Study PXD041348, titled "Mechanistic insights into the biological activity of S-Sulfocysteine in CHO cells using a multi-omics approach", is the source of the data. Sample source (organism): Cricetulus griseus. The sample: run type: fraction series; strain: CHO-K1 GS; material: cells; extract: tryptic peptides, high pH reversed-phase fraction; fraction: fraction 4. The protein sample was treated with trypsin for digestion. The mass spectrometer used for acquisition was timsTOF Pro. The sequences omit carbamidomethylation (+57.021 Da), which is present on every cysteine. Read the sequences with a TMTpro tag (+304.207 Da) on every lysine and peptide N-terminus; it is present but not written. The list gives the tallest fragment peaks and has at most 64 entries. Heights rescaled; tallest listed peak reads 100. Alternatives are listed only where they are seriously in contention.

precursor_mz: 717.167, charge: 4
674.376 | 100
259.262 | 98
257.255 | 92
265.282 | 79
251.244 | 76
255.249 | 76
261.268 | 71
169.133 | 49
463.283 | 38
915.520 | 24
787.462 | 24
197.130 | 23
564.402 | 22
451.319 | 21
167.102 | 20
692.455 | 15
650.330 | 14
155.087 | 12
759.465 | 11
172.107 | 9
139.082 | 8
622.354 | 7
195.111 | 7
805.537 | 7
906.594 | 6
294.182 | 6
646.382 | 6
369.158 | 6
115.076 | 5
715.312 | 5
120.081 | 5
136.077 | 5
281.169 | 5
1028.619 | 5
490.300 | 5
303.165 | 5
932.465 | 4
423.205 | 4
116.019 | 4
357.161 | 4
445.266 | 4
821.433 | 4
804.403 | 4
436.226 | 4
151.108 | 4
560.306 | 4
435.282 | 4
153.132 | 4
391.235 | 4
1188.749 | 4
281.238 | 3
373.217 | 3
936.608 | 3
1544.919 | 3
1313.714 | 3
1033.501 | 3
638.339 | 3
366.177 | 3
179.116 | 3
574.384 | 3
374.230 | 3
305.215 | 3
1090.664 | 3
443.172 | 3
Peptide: SAPNIQLPPVPVCPGQTLQLK
Assignment confidence: secure
Runners-up: none
Elemental formula: C117[13C]14H219N29[15N]4O35S
Theoretical neutral mass: 2864.6443 Da
Intensity explained: 30%
Bond coverage: 9 of 20
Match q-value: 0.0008
Neutral mass: 2864.639 Da
Assigned peaks:
451.319: y1
564.402: y2
692.455: y3
805.537: y4
906.594: y5
463.283: b2
674.376: b4
787.462: b5
915.520: b6
435.282: a2
646.382: a4
759.465: a5
294.182: int PPV
357.161: int PVC
391.235: int PPVP
443.172: int CPGQ
490.300: int PPVPV
650.330: int PPVPVC
305.215: intact tag